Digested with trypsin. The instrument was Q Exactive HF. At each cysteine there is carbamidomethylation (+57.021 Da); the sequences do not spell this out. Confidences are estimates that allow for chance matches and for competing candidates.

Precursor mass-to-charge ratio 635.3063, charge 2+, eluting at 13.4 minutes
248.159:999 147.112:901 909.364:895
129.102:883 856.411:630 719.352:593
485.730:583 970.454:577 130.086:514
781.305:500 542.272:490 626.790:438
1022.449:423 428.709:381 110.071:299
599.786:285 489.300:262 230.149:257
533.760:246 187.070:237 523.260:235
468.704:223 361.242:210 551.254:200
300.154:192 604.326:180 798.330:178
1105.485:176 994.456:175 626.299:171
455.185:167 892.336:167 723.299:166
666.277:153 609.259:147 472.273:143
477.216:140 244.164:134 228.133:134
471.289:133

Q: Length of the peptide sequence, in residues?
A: The peptide is 11 residues long.

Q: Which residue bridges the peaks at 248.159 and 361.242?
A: Measured gap 113.083 versus residue mass 113.084: a match to leucine or isoleucine (L/I).

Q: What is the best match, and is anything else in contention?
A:
- ADINHDDQLTK, probability 0.99

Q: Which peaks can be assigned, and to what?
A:
110.071 → imm H
129.102 → y1-H2O
130.086 → y1-NH3
147.112 → y1
187.070 → b2
228.133 → internal-IN
230.149 → y2-H2O
248.159 → y2
300.154 → b3
361.242 → y3
428.709 → y7²⁺
455.185 → b8²⁺
471.289 → y4-H2O
472.273 → y4-NH3
477.216 → y8-NH3²⁺
485.730 → y8²⁺
489.300 → y4
523.260 → a5
533.760 → y9-NH3²⁺
542.272 → y9²⁺
551.254 → b5
599.786 → y10²⁺
604.326 → y5
626.299 → p-H2O²⁺
626.790 → p-NH3²⁺
666.277 → b6
719.352 → y6
781.305 → b7
856.411 → y7
892.336 → b8-NH3
909.364 → b8
970.454 → y8
994.456 → a9
1022.449 → b9
1105.485 → b10-H2O

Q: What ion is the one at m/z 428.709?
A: What appears at m/z 428.709 is y7²⁺, namely the last 7 residues (HDDQLTK), charge 2+.

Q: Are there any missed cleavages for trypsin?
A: No.